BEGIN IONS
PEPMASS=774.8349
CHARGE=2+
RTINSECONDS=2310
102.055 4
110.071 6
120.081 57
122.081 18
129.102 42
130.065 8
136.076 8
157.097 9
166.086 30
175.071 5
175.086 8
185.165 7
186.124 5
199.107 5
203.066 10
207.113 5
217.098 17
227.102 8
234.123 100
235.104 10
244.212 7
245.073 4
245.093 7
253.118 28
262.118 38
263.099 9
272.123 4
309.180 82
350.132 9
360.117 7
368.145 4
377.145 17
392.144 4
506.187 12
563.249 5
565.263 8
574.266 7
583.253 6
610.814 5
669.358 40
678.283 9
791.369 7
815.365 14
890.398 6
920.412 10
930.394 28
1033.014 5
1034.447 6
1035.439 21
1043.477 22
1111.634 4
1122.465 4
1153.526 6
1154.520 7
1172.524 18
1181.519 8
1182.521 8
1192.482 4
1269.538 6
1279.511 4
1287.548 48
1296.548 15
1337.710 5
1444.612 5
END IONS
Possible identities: {"NFDEIDRSGFDSF": "99%"}
Precursor error: +1.5 ppm
Cleavages seen: 10 of 12
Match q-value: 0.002
Measured neutral mass: 1547.655 Da
Fragment assignments: y1 at 166.086, y2 at 253.118, y3 at 368.145, y7 at 815.365, y8 at 930.394, y9 at 1043.477, y10 at 1172.524, y11 at 1287.548, b2 at 262.118, b3 at 377.145, b4 at 506.187, b7 at 890.398, b9 at 1034.447, b10 at 1181.519, b11 at 1296.548, y3-H2O at 350.132, y11-H2O at 1269.538, b2-NH3 at 245.093, b3-NH3 at 360.117, b11-NH3 at 1279.511, a2 at 234.123, a10 at 1153.526, DS-CO internal at 175.071, DS internal at 203.066, FDE internal at 392.144, imm E at 102.055, imm F at 120.081, a10+i at 1154.520, b10+i at 1182.521

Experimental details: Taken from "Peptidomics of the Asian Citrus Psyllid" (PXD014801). The sample is from Diaphorina citri. These are peptides measured without any protease digest. MS used: Orbitrap Fusion Lumos.